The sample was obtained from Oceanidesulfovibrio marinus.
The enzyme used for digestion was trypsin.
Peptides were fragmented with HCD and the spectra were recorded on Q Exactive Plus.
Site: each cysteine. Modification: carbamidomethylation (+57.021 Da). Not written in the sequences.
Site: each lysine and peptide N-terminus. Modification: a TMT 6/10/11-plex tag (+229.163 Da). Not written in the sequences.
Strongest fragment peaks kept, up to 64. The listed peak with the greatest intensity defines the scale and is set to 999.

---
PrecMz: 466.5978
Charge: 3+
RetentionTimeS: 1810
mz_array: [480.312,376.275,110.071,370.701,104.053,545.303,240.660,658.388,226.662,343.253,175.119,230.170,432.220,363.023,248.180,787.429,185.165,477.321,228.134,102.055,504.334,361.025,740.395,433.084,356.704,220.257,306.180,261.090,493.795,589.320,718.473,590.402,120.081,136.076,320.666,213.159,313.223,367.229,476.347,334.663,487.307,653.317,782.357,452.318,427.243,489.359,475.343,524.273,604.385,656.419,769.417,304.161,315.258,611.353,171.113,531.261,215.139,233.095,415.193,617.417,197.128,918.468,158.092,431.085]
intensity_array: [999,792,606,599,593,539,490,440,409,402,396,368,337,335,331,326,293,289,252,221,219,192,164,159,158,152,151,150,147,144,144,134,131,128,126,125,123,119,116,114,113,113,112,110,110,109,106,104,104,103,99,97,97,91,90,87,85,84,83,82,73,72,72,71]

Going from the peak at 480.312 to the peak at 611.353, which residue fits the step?
A gap of 131.041 fits methionine (M), residue mass 131.040.

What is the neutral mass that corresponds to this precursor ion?
1396.772 Da, obtained as 3 × (m/z − 1.00728).

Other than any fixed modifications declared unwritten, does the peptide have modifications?
Modifications to report: none.

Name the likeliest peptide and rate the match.
LHMEIIQER - 99%

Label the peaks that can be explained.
[(102.055, "imm. E"), (104.053, "imm. M"), (110.071, "imm. H"), (158.092, "y1-NH3"), (175.119, "y1"), (230.170, "cleaved tag"), (233.095, "int(ME-CO)"), (240.660, "b2++"), (261.090, "int(ME)"), (304.161, "y2"), (306.180, "b3++"), (315.258, "a1"), (343.253, "b1"), (370.701, "b4++"), (415.193, "y3-NH3"), (427.243, "b5++"), (432.220, "y3"), (452.318, "a2"), (480.312, "b2"), (545.303, "y4"), (611.353, "b3"), (658.388, "y5"), (740.395, "b4"), (769.417, "y6-H2O"), (787.429, "y6"), (918.468, "y7")]

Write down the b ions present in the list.
b1, b2, b3, b4 and b5.